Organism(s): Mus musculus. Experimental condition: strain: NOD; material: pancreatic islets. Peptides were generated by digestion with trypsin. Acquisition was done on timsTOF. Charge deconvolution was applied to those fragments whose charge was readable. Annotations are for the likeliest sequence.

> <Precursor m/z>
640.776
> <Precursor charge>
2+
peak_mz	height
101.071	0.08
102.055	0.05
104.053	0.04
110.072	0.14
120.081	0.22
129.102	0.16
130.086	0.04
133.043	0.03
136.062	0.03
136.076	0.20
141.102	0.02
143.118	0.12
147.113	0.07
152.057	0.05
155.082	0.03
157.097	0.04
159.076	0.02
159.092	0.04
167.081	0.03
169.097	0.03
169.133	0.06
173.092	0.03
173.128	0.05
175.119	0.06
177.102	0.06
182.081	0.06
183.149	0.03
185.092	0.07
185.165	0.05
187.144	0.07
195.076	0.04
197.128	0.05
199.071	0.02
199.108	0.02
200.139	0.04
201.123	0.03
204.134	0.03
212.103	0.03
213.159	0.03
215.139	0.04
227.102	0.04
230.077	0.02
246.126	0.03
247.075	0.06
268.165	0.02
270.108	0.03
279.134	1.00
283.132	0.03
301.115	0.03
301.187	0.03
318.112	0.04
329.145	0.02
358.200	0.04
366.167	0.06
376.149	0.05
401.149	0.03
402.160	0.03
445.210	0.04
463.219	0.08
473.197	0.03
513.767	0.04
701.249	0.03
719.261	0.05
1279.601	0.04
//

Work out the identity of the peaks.
immonium M: 104.053
immonium Y: 136.076
internal-AT-18: 155.082
internal-PS-28: 157.097
internal-PS-18: 167.081
internal-VP-28: 169.133
internal-AT: 173.092
y1: 182.081
internal-PS: 185.092
internal-VP: 197.128
internal-ND: 230.077
b2: 247.075
y2: 279.134
internal-AND: 301.115
b3: 318.112
internal-NDV: 329.145
y3: 366.167
b4-18: 401.149
internal-TAND: 402.160
y4-18: 445.210
y4: 463.219
b7: 719.261

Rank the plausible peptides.
* MDATANDVPSPY [99%]

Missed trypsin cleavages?
None were missed.

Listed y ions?
y1, y2, y3 and y4.